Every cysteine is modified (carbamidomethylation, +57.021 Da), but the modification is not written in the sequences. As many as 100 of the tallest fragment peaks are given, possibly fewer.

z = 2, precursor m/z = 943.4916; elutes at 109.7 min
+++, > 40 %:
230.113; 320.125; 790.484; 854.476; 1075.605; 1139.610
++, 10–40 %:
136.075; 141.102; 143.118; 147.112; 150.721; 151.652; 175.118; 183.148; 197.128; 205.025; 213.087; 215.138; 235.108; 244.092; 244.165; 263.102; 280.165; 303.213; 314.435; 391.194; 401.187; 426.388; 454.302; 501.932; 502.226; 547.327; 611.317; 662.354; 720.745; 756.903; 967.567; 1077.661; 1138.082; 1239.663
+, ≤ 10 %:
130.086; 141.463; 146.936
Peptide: DFGVTQVGDIPVGM[Oxidation]PIPK
ID confidence: 90%
Could also be: none in contention
Elemental formula: C85H136N20O26S; Precursor mass error: +1.6 ppm; Share of listed intensity explained: 64%; Bonds covered: 8 of 17; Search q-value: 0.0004; Taxon: Mytilus edulis
Marked peaks:
mz,ion
147.112,y1 +K
244.165,y2 +P
454.302,y4 +PI
854.476,y8
967.567,y9 +I
1139.610,y11 +GD
263.102,b2 +DF
320.125,b3 +G
130.086,y1-NH3
790.484,y8-CH4SO
1075.605,y11-CH4SO
502.226,b5-H2O
235.108,a2
197.128,PV internal
230.113,TQ internal
401.187,PVGM[Oxidation] internal
611.317,PVGM[Oxidation]PI internal

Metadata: Organism of origin: Mytilus edulis. Experimental condition: material: digestive gland mitochondria; extract: phosphoprotein enrichment; treatment: normoxic control. Digestion: trypsin. Instrument for these spectra: Q Exactive.